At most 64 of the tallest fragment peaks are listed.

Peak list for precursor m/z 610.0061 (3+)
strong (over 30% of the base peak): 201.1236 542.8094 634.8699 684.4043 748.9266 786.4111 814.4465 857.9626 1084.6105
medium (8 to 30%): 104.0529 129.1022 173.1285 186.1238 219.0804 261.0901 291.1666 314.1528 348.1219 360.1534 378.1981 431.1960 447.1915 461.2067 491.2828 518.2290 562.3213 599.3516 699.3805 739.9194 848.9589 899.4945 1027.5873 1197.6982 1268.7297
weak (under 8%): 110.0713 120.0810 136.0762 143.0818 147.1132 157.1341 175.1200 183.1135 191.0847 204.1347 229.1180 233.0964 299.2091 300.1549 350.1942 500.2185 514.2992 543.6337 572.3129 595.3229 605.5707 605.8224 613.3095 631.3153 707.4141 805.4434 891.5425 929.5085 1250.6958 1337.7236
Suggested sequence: ISMEVALGKISHAISSGK [99%]
Modified residues: none
Elemental formula: C79H138N22O25S
Monoisotopic mass: 1826.9924 Da
Precursor mass error: +2.2 ppm
Matched intensity: 91%
Bond coverage: 17 of 17
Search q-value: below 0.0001
Species: Akkermansia muciniphila
Measured neutral mass: 1826.996 Da
Stretches of unproven order: none
Peak identities: 104.0529: imm(M), 110.0713: imm(H), 129.1022: y1-H2O+, 147.1132: y1+, 173.1285: a2+, 183.1135: b2-H2O+, 186.1238: y2-H2O+, 191.0847: internal-SM-CO, 201.1236: b2+, 204.1347: y2+, 219.0804: internal-SM, 229.1180: internal-EV, 233.0964: internal-ME-CO, 261.0901: internal-ME, 291.1666: y3+, 299.2091: internal-LGK, 300.1549: internal-EVA, 314.1528: b3-H2O+, 348.1219: internal-SME, 350.1942: y7++, 378.1981: y4+, 431.1960: internal-MEVA, 447.1915: internal-SMEV, 461.2067: b4+, 491.2828: y5+, 514.2992: y10++, 542.8094: y11++, 562.3213: y6+, 572.3129: y17+++, 599.3516: y12++, 631.3153: b6+, 634.8699: y13++, 684.4043: y14++, 699.3805: y7+, 739.9194: y15-H2O++, 748.9266: y15++, 786.4111: y8+, 805.4434: y16-H2O++, 814.4465: y16++, 848.9589: y17-H2O++, 857.9626: y17++, 899.4945: y9+, 929.5085: b9+, 1027.5873: y10+, 1084.6105: y11+, 1197.6982: y12+, 1268.7297: y13+, 1337.7236: b13+

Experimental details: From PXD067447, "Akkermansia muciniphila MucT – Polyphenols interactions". Sample origin: Akkermansia muciniphila ATCC BAA-835. Sample conditions: strain: MucT (ATCC BAA-835); material: cells; medium: basal medium; treatment: vehicle control; time: 21 h. Digestion: trypsin. Instrument: Orbitrap Exploris 480, HCD.